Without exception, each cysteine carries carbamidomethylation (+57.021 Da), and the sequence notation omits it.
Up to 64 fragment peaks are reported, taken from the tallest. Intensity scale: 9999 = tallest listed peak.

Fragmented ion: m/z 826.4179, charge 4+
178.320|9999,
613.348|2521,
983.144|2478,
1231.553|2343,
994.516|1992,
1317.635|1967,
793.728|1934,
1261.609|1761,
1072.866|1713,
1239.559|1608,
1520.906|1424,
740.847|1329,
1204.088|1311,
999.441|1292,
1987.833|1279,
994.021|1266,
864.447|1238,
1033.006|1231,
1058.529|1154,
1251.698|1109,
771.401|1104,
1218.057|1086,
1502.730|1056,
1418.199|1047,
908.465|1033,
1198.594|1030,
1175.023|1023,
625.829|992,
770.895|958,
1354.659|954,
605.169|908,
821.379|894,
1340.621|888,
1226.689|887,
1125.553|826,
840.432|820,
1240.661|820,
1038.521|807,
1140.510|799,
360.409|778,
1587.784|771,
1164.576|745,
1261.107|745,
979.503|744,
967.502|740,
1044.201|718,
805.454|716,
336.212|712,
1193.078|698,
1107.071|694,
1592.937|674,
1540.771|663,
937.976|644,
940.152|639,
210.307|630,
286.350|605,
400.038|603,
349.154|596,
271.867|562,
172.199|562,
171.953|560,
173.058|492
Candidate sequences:
1. AAVVNQGGGHANHSLFWAVMSPTGGGKPEGALGK | highly likely, 90%
Modifications: none
Calculated mass: 3301.6415 Da
Error: +0.3 ppm
Explained intensity: 23%
Measured neutral mass: 3301.642 Da
Stretches of unproven order: A1-G9, N12-S14, L15-W17, A18-M20, S21-G24, K27-G33
Assignments: 770.895 = z(17)^2 | 771.401 = c(9) | 908.465 = c(10) | 979.503 = c(11) | 994.021 = z(20)^2 | 994.516 = z(20)^2 13C | 1033.006 = c(20)^2 | 1058.529 = c(33)^3 | 1198.594 = z(24)^2 | 1204.088 = c(24)^2 | 1261.107 = c(26)^2 | 1261.609 = c(26)^2 13C | 1317.635 = c(14) | 1540.771 = z(17)

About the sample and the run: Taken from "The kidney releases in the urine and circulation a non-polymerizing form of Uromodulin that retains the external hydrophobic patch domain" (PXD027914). Sample details: organism: Homo sapiens; method: Orbitrap Fusion Lumos, trypsin digest, EThcD. Enzyme used for proteolysis: trypsin. Which fragmentation method? EThcD.